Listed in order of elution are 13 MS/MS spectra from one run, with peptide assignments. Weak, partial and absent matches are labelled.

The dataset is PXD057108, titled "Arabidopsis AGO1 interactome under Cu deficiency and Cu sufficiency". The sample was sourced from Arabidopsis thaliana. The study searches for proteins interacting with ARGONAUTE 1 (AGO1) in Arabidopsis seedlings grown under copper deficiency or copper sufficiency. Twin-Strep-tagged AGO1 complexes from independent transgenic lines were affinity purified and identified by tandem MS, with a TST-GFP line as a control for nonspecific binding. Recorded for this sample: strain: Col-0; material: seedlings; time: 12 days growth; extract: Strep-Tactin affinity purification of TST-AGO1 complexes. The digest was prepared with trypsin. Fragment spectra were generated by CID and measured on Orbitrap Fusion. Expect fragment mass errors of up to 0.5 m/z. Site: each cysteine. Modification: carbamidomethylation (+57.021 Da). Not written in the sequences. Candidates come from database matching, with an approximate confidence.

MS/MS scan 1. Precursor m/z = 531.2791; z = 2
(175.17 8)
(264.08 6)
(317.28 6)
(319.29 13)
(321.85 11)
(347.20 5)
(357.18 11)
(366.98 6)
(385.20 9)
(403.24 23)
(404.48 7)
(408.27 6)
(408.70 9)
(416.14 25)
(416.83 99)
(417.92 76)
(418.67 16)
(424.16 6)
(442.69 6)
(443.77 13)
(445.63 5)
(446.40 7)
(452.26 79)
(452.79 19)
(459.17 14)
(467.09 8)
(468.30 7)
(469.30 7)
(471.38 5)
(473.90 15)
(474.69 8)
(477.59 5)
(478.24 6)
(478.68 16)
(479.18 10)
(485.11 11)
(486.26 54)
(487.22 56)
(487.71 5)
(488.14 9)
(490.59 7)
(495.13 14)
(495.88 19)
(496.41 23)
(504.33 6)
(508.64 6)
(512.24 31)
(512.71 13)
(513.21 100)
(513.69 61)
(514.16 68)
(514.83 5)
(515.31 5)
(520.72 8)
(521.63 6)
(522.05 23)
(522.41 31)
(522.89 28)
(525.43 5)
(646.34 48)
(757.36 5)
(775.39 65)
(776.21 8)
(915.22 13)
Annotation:
317.28	y3
416.14	b4
446.40	y4
452.26	y8++
487.22	b5
487.71	y9++
522.41	precursor-H2O++
646.34	y6
757.36	y7-H2O
775.39	y7
776.21	y7 isotope
Putative peptide: SAKEAEEVAK
Confidence: 0.99
PTMs: none
Intensity explained: 26%
Residues whose order the peaks leave open: V8-K10

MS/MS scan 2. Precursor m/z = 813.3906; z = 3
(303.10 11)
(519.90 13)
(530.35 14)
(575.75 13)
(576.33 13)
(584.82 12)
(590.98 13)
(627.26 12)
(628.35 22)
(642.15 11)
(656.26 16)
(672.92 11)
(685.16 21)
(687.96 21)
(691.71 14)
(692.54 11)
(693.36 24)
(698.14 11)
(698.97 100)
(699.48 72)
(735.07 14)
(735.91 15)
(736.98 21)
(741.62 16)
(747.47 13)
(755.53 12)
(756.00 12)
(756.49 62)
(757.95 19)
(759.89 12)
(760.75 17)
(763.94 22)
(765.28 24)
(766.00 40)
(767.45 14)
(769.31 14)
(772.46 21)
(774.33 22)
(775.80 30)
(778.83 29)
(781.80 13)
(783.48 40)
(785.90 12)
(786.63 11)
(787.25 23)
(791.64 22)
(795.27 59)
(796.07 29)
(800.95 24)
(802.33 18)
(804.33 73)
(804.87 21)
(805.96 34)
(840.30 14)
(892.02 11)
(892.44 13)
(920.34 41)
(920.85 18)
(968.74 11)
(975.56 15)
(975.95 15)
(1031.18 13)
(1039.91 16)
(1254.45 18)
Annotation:
303.10	y2
519.90	y8++
530.35	y4
656.26	b7
685.16	y11++
699.48	y18+++
756.49	b15-H2O++
765.28	b15++
805.96	y13++
892.02	y15++
920.34	y16++
Putative peptide: AASLQQGGDKNDSQESYEVQKR
Confidence: 0.90
PTMs: none
Intensity explained: 22%
Residues whose order the peaks leave open: A1-L4, G8-D9, K10-N11, D12-Q14, S16-E18, V19-Q20, K21-R22

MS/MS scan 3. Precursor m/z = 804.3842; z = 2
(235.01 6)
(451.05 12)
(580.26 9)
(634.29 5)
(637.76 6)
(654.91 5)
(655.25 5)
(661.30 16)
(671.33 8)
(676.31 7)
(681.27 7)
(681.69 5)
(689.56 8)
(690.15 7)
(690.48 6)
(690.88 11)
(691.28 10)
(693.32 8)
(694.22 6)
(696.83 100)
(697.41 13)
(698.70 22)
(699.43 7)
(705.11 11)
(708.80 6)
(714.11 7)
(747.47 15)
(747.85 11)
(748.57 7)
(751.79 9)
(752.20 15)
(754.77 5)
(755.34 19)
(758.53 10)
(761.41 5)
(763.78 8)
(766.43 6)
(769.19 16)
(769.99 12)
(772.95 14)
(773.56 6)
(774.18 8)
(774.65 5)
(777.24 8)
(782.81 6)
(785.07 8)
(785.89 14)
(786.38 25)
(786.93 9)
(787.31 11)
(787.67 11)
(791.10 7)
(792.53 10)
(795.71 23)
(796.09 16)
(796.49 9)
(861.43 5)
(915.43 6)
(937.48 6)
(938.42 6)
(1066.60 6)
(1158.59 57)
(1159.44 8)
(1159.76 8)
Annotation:
580.26	y5
654.91	y11++
671.33	b6
676.31	y6-NH3
693.32	y6
698.70	y12++
795.71	precursor-H2O++
915.43	b8
937.48	y8
Putative peptide: VLSENKEDLSDCAK
Confidence: 0.90
PTMs: only the fixed ones
Intensity explained: 13%
Residues whose order the peaks leave open: V1-L2, E4-K6, E7-D8, S10-K14

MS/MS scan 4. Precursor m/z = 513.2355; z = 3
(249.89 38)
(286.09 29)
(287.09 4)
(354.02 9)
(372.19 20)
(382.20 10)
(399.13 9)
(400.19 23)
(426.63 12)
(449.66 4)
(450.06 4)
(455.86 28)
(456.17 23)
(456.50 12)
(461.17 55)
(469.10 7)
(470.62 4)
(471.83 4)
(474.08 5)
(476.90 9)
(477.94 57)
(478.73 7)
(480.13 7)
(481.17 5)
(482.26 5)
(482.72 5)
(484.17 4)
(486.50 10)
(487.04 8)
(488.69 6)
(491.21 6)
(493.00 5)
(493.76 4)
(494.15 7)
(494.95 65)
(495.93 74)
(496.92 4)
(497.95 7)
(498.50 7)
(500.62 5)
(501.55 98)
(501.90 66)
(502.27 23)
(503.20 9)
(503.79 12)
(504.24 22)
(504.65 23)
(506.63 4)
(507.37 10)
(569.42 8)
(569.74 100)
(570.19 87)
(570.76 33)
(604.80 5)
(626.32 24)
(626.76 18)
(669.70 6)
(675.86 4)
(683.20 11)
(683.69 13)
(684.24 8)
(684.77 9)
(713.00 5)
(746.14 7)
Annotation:
372.19	y3-H2O or a4
382.20	b4-H2O
400.19	b4
426.63	y7++
456.17	y12+++
502.27	y4-NH3
503.20	y4-NH3 isotope
507.37	precursor-H2O+++
569.74	y10++
626.32	y11++
683.69	y12++
Putative peptide: GDNINGDAFDEKSR
Confidence: 0.90
PTMs: none
Intensity explained: 22%
Residues whose order the peaks leave open: G1-D2, N5-D7, A8-R14

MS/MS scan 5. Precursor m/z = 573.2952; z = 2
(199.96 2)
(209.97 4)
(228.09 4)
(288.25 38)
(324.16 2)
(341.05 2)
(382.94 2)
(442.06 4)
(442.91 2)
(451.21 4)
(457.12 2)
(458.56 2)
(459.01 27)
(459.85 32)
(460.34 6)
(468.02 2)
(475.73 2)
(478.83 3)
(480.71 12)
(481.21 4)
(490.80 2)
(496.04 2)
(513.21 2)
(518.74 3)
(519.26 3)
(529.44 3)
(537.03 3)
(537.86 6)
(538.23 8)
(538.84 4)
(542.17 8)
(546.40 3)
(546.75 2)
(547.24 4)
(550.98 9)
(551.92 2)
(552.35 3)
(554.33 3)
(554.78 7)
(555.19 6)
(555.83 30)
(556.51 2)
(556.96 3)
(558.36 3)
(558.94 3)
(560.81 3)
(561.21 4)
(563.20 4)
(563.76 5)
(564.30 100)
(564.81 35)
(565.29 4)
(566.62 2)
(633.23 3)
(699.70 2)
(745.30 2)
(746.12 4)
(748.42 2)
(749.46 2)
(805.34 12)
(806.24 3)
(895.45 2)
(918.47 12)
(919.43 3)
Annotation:
209.97	b2-H2O
228.09	b2
324.16	b3-NH3
341.05	b3
459.85	y9++
513.21	b5
519.26	y5
564.30	precursor-H2O++
633.23	y6
805.34	y8
806.24	y8 isotope
895.45	b9-NH3
918.47	y9
919.43	y9 isotope
Putative peptide: QVIGDNGLDSK
Confidence: 0.98
PTMs: none
Intensity explained: 38%
Residues whose order the peaks leave open: Q1-V2, G4-D5, G7-K11

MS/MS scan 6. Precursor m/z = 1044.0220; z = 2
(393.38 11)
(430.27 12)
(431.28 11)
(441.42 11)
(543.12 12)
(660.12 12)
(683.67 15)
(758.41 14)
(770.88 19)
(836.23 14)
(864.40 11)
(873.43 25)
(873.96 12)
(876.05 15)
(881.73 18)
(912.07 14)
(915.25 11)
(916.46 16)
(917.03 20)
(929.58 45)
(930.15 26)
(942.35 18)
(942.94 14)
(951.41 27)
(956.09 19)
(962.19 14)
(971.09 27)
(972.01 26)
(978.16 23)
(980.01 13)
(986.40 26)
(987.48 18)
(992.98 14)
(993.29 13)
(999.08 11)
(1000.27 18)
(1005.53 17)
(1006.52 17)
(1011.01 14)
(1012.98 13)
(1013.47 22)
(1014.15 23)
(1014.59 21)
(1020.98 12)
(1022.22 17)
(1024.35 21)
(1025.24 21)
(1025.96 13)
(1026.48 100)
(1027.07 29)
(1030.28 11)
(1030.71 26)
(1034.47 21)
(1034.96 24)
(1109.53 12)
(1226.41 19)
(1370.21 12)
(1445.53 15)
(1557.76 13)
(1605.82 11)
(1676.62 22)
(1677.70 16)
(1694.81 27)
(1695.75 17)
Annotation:
393.38	b4
758.41	b7
873.43	b8
916.46	y15++
942.35	b9-H2O
1034.96	precursor-H2O++
1109.53	y9-H2O
1557.76	y13
1694.81	y14
1695.75	y14 isotope
Putative peptide: VGVHHLDDSQQSKNFTFK
Confidence: 0.90
PTMs: none
Intensity explained: 15%
Residues whose order the peaks leave open: V1-V3, L6-D7, S9-K18

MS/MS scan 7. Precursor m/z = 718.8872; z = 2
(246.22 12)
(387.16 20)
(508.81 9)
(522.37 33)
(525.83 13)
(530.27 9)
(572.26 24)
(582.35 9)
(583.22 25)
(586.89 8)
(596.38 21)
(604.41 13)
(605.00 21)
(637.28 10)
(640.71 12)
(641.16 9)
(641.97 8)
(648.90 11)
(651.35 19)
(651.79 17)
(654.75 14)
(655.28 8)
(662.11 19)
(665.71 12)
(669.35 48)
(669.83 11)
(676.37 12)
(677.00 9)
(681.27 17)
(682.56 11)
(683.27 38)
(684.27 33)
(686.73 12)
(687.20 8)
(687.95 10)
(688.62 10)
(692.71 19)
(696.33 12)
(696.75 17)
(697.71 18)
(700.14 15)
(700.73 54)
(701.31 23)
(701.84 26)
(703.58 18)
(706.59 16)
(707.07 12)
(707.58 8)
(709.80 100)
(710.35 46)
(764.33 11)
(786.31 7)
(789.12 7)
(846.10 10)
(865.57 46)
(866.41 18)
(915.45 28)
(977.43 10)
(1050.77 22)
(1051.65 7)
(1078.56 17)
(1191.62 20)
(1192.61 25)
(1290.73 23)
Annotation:
246.22	y2
387.16	b4
522.37	y4
525.83	y9++
572.26	b6
641.16	y11++
651.35	y5
655.28	b7-H2O
669.35	y12++
709.80	precursor-H2O++
786.31	b8
865.57	y7
866.41	y7 isotope
915.45	b9
1050.77	y9
1051.65	y9 isotope
1078.56	b10
1191.62	b11
1290.73	b12
Putative peptide: VGDDGKTIEYLVK
Confidence: 0.99
PTMs: none
Intensity explained: 39%
Residues whose order the peaks leave open: G5-K6, T7-I8

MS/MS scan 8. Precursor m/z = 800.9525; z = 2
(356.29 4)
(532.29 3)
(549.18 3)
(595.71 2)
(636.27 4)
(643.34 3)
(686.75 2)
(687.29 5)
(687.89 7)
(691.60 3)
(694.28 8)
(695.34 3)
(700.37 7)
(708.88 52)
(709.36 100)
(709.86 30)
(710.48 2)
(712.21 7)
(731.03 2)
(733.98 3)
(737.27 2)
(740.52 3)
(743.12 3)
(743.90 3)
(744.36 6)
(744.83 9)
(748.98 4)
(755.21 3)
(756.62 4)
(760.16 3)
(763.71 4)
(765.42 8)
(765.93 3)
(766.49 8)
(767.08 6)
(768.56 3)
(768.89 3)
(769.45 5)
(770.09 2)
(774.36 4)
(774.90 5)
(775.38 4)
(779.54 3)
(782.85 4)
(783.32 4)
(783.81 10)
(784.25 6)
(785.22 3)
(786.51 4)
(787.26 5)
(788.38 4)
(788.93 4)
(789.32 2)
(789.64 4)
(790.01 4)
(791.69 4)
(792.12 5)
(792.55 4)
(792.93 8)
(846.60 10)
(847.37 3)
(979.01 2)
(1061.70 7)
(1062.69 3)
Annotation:
636.27	y5
709.36	y12++
737.27	b7-H2O
744.83	y13++
755.21	b7
846.60	y7
1061.70	y9
1062.69	y9 isotope
Putative peptide: LAPEESQPITFLKK
Confidence: 0.90
PTMs: none
Intensity explained: 31%
Residues whose order the peaks leave open: P3-E5, S6-Q7, P8-I9, T10-K14

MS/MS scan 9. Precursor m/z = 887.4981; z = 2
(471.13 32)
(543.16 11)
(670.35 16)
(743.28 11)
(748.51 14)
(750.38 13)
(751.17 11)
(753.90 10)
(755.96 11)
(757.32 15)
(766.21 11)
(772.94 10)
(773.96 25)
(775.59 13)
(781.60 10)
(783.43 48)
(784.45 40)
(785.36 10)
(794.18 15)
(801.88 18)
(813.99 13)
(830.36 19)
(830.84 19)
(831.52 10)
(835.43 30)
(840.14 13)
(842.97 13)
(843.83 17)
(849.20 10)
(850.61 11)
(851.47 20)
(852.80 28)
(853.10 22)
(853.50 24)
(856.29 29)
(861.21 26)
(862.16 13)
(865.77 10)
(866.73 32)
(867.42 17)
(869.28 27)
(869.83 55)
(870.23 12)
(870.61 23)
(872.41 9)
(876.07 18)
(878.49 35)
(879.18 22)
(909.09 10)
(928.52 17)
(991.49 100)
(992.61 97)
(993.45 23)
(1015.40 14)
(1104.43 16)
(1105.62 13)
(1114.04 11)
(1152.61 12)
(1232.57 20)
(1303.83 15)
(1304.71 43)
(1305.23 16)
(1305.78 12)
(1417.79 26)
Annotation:
471.13	b5
670.35	b7
772.94	y14++
783.43	b8
878.49	precursor-H2O++
991.49	y9
1104.43	y10
1105.62	y10 isotope
1232.57	y11
1303.83	y12
Putative peptide: ATGKIAQIPVSEAYLGR
Confidence: 0.90
PTMs: none
Intensity explained: 22%
Residues whose order the peaks leave open: A1-G3, K4-I5, P9-R17

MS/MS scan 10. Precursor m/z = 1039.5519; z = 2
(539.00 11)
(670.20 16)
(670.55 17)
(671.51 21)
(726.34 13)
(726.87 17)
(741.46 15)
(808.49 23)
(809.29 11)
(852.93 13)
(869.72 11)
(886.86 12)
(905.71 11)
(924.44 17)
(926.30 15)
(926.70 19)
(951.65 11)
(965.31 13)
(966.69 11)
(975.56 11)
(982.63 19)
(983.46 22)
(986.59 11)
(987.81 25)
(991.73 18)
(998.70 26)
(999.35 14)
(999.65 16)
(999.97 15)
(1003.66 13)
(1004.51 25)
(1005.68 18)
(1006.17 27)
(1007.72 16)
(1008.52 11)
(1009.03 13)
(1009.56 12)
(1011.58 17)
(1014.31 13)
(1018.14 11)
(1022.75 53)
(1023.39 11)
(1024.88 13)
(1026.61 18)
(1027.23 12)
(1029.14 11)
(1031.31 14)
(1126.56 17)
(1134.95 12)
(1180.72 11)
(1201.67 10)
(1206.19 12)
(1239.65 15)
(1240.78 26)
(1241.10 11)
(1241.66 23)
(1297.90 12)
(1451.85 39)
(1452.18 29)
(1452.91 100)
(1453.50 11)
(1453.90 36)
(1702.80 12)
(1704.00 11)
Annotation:
670.55	y6
741.46	y7
869.72	y8
998.70	y9
1239.65	y11
1451.85	y13
Putative peptide: FSAASYPDLKEQAPVSVLR
Confidence: 0.90
PTMs: none
Intensity explained: 11%
Residues whose order the peaks leave open: F1-Y6, P7-D8, L9-K10, P14-R19

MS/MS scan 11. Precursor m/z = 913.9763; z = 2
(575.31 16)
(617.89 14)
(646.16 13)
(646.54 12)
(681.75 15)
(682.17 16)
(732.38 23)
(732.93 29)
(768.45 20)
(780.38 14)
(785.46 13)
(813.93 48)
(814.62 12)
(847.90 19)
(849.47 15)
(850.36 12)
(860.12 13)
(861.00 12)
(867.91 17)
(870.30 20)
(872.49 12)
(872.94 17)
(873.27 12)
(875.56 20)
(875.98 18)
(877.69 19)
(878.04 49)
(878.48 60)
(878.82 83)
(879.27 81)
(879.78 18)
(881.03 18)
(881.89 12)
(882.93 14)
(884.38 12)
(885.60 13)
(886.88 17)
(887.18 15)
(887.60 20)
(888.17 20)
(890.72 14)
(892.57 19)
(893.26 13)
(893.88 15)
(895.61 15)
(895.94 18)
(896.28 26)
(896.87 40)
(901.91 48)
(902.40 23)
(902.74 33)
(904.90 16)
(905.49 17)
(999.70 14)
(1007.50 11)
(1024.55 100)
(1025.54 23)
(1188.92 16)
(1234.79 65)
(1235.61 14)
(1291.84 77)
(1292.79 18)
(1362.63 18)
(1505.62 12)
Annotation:
575.31	b6-H2O
617.89	y10++
646.54	y11++
682.17	y12++
780.38	y6
785.46	b8-H2O
813.93	y14++
1024.55	y8
1025.54	y8 isotope
1234.79	y10
1235.61	y10 isotope
1291.84	y11
1292.79	y11 isotope
1362.63	y12
Putative peptide: SLYTAGPLPFNSKEFR
Confidence: 0.99
PTMs: none
Intensity explained: 29%
Residues whose order the peaks leave open: S1-L2, Y3-T4, P7-L8, P9-F10, N11-R16

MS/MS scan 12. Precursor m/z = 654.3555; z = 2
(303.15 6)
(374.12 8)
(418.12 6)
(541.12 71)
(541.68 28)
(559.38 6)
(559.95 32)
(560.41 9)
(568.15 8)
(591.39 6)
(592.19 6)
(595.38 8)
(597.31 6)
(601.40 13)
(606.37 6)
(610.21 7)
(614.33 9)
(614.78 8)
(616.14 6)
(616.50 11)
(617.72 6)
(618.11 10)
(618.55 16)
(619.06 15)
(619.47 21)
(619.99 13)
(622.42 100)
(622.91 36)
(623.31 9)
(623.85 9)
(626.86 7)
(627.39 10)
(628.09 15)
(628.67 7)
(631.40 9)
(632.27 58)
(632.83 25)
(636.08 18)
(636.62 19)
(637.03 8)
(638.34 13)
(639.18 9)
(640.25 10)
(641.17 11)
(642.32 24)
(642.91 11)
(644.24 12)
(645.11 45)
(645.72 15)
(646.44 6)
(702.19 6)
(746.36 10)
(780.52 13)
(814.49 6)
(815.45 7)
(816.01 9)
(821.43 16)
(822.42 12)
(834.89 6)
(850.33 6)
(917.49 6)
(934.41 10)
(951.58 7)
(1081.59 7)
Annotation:
303.15	b2
374.12	b3
559.38	y5
559.95	y10++
606.37	a5
645.11	precursor-H2O++
821.43	y7
917.49	y8-NH3
934.41	y8
Putative peptide: (ac)-M(ox)LAIFDKNVAK
Confidence: 0.90
PTMs: acetylation on the N-terminus and oxidation on M1
Intensity explained: 14%
Residues whose order the peaks leave open: F5-D6, K7-K11

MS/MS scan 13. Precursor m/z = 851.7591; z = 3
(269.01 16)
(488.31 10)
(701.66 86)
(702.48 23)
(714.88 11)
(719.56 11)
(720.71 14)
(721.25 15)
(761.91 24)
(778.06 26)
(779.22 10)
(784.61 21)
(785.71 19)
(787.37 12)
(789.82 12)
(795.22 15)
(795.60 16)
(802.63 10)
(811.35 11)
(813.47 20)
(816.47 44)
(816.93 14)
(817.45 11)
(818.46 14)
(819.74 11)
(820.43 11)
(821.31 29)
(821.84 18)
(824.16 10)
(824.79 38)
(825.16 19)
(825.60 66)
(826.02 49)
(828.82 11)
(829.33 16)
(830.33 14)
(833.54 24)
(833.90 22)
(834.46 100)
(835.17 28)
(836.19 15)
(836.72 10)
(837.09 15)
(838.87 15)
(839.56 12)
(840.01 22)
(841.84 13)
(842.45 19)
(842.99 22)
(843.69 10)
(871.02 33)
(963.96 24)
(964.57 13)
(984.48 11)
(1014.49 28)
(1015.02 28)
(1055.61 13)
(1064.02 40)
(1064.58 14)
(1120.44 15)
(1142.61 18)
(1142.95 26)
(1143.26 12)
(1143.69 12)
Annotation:
720.71	y14++
778.06	y15++
802.63	y8
813.47	b8
821.31	y16++
825.60	b16++
871.02	y17++
963.96	y18++
1014.49	y19++
1064.02	y20++
1120.44	y21++
Putative peptide: GAGQIVTWVSDPMHGNTIM(ox)APGGLK
Confidence: 0.65
Close rivals: GAGQIVTWVSDPM(ox)HGNTIMAPGGLK, probability 0.25
The peaks do not settle the modification site.